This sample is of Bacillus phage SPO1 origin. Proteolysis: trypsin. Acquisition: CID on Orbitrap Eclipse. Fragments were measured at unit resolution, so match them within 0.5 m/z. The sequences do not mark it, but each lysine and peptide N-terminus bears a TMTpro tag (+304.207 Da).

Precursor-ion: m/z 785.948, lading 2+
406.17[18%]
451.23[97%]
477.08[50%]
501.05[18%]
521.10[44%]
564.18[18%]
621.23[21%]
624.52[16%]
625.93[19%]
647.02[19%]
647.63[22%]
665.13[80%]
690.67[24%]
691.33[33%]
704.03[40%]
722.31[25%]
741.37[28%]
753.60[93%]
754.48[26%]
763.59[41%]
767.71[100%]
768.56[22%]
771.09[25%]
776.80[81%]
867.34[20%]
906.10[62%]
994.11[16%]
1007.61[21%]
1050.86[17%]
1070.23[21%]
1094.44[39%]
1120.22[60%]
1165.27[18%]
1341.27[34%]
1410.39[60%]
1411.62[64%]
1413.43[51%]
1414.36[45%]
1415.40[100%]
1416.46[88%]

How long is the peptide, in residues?
9 residues.

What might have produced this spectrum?
GDQVSDTLK (prob. 95%)

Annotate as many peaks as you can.
451.23 is y1, 477.08 is b2, 564.18 is y2, 647.02 is y3-H2O, 665.13 is y3, 704.03 is b4, 776.80 is precursor-H2O(2+), 867.34 is y5, 906.10 is b6, 1094.44 is y7, 1120.22 is b8

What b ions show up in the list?
b2, b4, b6 and b8.

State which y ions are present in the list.
y1, y2, y3, y5 and y7.